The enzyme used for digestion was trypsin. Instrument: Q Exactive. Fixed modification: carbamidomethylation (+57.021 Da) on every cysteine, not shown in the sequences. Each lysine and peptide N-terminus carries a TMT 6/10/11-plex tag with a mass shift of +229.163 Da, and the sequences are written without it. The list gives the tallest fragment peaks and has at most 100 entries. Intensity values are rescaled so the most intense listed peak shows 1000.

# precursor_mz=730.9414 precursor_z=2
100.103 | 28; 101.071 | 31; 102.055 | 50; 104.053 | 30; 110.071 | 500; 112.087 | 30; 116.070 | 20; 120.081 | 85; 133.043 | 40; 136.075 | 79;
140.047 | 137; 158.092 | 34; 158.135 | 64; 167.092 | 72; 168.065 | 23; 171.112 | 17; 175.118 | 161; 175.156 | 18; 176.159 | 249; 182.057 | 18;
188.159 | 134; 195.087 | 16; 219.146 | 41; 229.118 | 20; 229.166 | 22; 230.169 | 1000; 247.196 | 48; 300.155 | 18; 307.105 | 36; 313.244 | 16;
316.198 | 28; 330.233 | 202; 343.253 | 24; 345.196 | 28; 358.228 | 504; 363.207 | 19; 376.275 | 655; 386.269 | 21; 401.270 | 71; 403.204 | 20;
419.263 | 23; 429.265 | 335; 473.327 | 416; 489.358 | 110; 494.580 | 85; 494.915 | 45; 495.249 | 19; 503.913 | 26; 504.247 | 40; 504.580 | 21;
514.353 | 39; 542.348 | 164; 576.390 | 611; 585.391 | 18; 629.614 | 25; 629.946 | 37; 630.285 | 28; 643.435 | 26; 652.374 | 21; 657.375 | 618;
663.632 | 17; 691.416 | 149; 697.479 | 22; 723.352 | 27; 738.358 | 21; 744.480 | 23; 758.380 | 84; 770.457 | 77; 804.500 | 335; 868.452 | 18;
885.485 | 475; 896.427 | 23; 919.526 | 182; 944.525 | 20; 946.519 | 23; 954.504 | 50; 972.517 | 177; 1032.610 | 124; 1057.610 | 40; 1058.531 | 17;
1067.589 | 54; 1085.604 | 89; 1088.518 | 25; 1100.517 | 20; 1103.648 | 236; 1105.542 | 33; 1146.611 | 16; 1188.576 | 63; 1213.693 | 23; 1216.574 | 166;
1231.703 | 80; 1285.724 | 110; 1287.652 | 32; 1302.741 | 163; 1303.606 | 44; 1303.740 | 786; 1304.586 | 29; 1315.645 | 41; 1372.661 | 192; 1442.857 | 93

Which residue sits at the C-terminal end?
K (lysine).

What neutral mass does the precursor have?
A neutral mass of 1459.868 Da follows from (m/z − 1.00728) × 2.

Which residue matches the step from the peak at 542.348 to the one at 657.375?
That is a gap of 115.027, so it matches aspartate (D) (residue mass 115.027).

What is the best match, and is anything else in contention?
QALDLDSIK
Match probability: 0.99

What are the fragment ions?
imm Q 101.071; int. LD 229.118; whole tag 230.169; int. ALD 300.155; a1 330.233; b1 358.228; y1 376.275; a2 401.270; b2 429.265; y2 489.358; a3 514.353; b3 542.348; y3 576.390; b4 657.375; y4 691.416; b5 770.457; y5 804.500; b6-NH3 868.452; b6 885.485; y6 919.526; a7 944.525; b7-H2O 954.504; b7 972.517; y7 1032.610; a8 1057.610; b8-H2O 1067.589; b8 1085.604; y8 1103.648

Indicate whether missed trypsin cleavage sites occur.
There are none.

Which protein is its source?
ADP-ribosylation factor-like protein 2 (NEMVEDRAFT_v1g131042, A7STE6), residues 140 to 148.

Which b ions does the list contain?
b1, b2, b3, b4, b5, b6, b7 and b8.

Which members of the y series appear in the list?
y1, y2, y3, y4, y5, y6, y7 and y8.